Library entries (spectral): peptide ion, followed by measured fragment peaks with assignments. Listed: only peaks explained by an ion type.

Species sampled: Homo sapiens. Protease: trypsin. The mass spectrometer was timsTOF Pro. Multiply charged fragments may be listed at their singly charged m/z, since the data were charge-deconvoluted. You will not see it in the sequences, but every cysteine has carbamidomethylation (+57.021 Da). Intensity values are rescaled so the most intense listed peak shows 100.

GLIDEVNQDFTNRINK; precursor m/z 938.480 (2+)
374.2403 | 1 (y3)
399.2215 | 2 (b4)
500.2733 | 1 (a5)
510.2522 | 1 (b5-H2O)
528.2678 | 3 (b5)
530.3418 | 1 (y4)
599.3411 | 2 (a6)
609.3242 | 1 (b6-H2O)
627.3394 | 4 (b6)
644.3867 | 2 (y5)
739.3746 | 3 (y12^2)
745.4321 | 2 (y6)
892.5023 | 6 (y7)
1007.5250 | 3 (y8)
1135.5884 | 2 (y9)
1249.6318 | 8 (y10)
1348.6934 | 1 (y11)
1459.7201 | 1 (y12-H2O)
1592.7743 | 4 (y13)
1705.8535 | 6 (y14)
1875.9644 | 100 (prec)
Reliability: almost certain, 99%